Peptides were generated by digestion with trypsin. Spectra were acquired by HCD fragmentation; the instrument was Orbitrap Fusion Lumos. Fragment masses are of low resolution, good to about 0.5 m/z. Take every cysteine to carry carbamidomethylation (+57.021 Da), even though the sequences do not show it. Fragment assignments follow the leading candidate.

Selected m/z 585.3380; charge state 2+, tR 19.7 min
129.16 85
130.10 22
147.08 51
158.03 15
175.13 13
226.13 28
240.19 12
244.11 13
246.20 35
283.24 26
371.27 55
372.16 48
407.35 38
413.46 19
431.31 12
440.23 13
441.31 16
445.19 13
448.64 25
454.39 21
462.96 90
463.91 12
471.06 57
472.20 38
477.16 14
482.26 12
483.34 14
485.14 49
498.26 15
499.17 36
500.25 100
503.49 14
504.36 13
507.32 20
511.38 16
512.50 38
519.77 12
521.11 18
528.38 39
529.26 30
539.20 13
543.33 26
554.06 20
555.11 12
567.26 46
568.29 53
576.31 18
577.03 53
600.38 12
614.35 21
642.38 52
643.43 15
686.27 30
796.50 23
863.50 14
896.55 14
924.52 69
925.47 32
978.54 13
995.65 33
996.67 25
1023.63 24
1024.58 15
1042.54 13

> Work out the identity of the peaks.
129.16 y1-H2O+, 147.08 y1+, 246.20 y2+, 431.31 y4+, 462.96 b8++, 512.50 b9++ or y9-H2O++, 528.38 y5+, 543.33 b4+, 576.31 precursor-H2O++, 614.35 a5+, 642.38 b5+, 643.43 b5+ 13C, 796.50 b7+, 896.55 a8+, 924.52 b8+, 925.47 b8+ 13C, 1023.63 b9+

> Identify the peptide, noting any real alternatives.
KREEVPGQVK (prob. 99%)